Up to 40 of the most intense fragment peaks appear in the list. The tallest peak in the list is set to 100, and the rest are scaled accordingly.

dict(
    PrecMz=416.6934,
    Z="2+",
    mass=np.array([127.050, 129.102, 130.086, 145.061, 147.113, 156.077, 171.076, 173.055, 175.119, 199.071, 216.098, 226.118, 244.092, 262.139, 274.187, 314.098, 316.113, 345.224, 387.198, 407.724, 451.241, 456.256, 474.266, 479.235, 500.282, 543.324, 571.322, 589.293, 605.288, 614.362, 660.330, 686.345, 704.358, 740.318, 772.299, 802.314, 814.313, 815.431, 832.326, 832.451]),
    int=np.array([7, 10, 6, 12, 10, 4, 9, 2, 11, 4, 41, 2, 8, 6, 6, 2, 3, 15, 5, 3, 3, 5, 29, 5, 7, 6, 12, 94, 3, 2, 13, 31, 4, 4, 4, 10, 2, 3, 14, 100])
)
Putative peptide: [Carbamidomethyl]-DADEAVR
Conf.: moderate
Could also be: D[Carbamidomethyl]ADEAVR - very weak
The peaks do not settle the modification site.
Taxon: Mus musculus
Observed mass: 831.372 Da
Assigned peaks for the leading candidate: y1 at 175.12; y2 at 274.19; y3 at 345.22; y4 at 474.27; y5 at 589.29; y6 at 660.33; b1 at 173.06; b2 at 244.09; y4-H2O at 456.26; a1 at 145.06; a2 at 216.10; int(ADE) at 316.11

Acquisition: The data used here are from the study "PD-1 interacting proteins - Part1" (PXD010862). Sample origin: Mus musculus. Conditions of this sample: material: CD4+ effector T cells; extract: Strep-Tactin affinity purification of PD-1 complexes. For digestion, trypsin was used. Source instrument: Orbitrap Fusion Lumos. These are deconvoluted peaks, so an ion of higher charge, the precursor included, can appear at its 1+ m/z.